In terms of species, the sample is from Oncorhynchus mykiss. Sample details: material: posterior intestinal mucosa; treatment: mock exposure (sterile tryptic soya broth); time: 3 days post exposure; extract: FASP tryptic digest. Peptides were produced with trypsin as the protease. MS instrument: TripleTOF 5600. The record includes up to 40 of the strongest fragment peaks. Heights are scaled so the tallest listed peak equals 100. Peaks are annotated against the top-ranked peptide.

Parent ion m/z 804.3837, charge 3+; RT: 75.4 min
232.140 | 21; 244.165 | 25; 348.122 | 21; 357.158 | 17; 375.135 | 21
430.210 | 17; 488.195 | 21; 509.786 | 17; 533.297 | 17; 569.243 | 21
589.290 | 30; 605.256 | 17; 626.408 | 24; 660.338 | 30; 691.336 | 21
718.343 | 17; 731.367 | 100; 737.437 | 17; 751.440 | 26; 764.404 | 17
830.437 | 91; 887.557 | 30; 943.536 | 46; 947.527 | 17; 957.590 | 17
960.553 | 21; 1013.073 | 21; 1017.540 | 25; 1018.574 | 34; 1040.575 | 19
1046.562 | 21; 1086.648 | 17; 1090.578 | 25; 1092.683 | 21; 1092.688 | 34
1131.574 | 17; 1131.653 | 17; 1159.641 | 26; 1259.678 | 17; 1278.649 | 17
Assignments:
232.140	y2
348.122	int(SEM)
589.290	y5
605.256	b6
660.338	y6
718.343	b7
731.367	y7
830.437	y8
943.536	y9
1278.649	y12
Shortlist:
* SASEMVLADDNFSTIVAAVEEGR [0.90]
Calculated monoisotopic mass: 2410.1322 Da; Mass error: -1.2 ppm; Bonds covered: 9 of 22; Measured neutral mass: 2410.129 Da